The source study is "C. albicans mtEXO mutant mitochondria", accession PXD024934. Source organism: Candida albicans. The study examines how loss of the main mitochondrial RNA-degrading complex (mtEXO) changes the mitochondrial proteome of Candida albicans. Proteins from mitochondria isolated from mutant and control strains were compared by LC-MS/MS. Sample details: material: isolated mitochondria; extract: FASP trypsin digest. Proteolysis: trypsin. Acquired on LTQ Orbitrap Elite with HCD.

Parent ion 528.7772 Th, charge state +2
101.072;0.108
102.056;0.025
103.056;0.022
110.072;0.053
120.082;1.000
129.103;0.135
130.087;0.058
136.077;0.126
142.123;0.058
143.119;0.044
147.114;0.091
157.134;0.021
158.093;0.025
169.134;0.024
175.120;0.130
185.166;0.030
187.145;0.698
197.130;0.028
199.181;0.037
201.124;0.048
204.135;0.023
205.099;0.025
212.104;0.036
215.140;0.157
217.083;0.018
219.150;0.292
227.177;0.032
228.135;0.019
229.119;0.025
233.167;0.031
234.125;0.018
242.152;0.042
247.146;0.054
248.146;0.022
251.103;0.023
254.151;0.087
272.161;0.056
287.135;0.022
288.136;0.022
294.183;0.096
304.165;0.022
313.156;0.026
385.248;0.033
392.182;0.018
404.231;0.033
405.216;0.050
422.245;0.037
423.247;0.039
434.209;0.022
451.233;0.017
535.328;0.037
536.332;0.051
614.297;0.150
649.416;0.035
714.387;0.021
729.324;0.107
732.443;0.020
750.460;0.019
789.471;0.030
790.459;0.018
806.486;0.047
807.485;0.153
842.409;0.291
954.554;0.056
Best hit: TILDYFER (0.99)
Mods: none
Error: +10.5 ppm
Matched intensity: 57%
Backbone bonds with an ion: 6 of 7
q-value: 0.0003
Order not fixed by the main ion series: T1-I2
Interpreted peaks:
102.056,imm. E
120.082,imm. F
136.077,imm. Y
158.093,y1-NH3
175.120,y1
187.145,a2
197.130,b2-H2O
199.181,int(IL-CO)
201.124,int(LD-CO)
215.140,b2
227.177,int(IL)
229.119,int(LD)
287.135,y2-NH3
304.165,y2
392.182,int(LDY)
434.209,y3-NH3
451.233,y3
614.297,y4
729.324,y5
842.409,y6